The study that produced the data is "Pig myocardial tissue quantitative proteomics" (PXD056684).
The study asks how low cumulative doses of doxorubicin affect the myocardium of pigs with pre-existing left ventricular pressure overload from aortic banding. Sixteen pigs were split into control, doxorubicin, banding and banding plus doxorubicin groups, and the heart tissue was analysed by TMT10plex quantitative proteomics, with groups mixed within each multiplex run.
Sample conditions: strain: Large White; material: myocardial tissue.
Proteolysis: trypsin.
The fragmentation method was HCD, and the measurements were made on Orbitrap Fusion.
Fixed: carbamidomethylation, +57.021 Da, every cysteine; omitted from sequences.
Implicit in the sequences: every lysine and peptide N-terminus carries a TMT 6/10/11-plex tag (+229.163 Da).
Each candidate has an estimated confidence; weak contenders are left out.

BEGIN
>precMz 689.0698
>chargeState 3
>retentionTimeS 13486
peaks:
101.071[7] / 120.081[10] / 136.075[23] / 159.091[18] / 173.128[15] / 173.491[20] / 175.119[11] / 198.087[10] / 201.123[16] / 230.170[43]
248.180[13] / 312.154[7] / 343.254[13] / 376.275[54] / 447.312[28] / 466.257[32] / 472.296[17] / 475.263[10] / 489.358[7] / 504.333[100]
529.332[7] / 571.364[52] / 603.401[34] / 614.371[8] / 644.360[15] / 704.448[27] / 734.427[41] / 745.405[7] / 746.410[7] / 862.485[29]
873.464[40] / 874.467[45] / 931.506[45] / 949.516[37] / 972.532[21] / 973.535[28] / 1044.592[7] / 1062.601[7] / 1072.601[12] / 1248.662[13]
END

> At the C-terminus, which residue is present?
The residue is lysine (K).

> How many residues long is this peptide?
Peptide length = 15 residues.

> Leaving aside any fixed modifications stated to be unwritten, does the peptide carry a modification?
No, none.

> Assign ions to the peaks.
376.275 -> y1 +K, 447.312 -> y2 +A, 504.333 -> y3 +G, 603.401 -> y4 +V, 704.448 -> y5 +T, 343.254 -> b1 +L, 472.296 -> b2 +E, 571.364 -> b3 +V, 734.427 -> b4 +Y, 862.485 -> b5 +Q, 949.516 -> b6 +S, 1062.601 -> b7 +I, 1248.662 -> b9 +AD, 931.506 -> b6-18, 1044.592 -> b7-18, 173.128 -> SI-28 internal, 201.123 -> SI internal, 101.071 -> Imm-Q, 136.075 -> Imm-Y, 230.170 -> intact tag

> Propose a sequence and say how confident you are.
LEVYQSIADLTVGAK 0.99

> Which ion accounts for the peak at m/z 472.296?
Peak at m/z 472.296, assigned b2: the first 2 residues (LE), charge 1+.

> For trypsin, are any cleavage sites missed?
Missed sites: 0.